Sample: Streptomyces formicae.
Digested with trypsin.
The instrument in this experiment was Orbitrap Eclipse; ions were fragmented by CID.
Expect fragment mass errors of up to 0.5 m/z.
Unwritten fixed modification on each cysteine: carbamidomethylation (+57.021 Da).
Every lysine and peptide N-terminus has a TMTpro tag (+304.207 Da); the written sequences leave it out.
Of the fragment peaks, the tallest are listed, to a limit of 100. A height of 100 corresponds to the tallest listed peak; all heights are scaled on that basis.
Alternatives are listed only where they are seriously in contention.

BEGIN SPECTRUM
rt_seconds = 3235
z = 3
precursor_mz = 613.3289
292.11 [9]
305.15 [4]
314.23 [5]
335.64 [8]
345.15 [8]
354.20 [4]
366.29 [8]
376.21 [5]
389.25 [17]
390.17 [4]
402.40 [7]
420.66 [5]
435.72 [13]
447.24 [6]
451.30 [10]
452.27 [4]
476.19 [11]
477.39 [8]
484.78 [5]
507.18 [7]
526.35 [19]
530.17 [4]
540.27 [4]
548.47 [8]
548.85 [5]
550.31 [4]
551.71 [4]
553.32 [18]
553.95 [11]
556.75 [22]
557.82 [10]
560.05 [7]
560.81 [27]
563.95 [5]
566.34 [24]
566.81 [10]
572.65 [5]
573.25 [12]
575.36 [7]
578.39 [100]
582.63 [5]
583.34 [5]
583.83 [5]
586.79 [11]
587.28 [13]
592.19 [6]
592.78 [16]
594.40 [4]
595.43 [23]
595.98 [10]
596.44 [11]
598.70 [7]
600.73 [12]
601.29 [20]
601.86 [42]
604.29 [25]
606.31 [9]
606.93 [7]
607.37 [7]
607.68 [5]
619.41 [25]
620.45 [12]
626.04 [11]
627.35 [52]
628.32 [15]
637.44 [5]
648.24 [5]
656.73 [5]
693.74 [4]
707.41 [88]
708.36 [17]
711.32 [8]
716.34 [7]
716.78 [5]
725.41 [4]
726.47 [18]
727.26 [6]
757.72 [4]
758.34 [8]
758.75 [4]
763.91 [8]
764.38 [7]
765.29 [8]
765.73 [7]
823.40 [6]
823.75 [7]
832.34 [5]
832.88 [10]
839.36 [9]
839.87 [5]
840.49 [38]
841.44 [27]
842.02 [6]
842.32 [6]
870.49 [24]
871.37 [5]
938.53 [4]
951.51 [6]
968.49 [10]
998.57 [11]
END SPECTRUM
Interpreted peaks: 389.25 = y3 +TLR, 526.35 = y4 +H, 627.35 = y5 +T, 726.47 = y6 +V, 840.49 = y7 +N, 968.49 = y8 +Q, 484.78 = y8++, 566.34 = y9++ +Y, 376.21 = b1 +A, 578.39 = b3 +TT, 707.41 = b4 +E, 870.49 = b5 +Y, 998.57 = b6 +Q, 556.75 = b7++ +N, 606.31 = b8++ +V, 725.41 = b10++ +TH, 390.17 = y3 isotope, 628.32 = y5 isotope, 708.36 = b4 isotope, 841.44 = y7 isotope, 871.37 = b5 isotope
Sequences that fit:
  ATTEYQNVTHTLR, confident
Mods: only the fixed ones
Theoretical neutral mass: 1836.9655 Da
Mass error: -0.3 ppm
Bond coverage: 9 of 12
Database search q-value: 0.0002
Order not fixed by the main ion series: T11-R13